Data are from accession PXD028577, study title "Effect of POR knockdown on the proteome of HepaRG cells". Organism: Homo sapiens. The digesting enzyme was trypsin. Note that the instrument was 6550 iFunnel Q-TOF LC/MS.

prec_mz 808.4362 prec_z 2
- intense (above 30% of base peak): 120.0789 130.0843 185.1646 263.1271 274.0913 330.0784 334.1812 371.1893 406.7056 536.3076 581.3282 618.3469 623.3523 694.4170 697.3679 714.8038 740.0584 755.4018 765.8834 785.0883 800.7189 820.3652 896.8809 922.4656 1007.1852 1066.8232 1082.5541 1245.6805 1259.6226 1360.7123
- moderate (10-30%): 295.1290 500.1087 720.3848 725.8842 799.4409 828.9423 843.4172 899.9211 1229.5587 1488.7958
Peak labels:
922.4656  y7
1245.6805  y10
623.3523  y10++
1360.7123  y11
371.1893  b4
581.3282  b6
694.4170  b7
130.0843  y1-NH3
799.4409  precursor-H2O++
First choice: VGVDPLIIPTDYWK
Match confidence: 90%
Mods: none
Precursor mass error: -4.9 ppm
Intensity explained: 25%
Backbone bonds with an ion: 4 of 13
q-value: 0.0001
Protein's organism: Homo sapiens
Measured neutral mass: 1614.858 Da
Order not shown by the fragments: V1-V3, P5-L6, I8-K14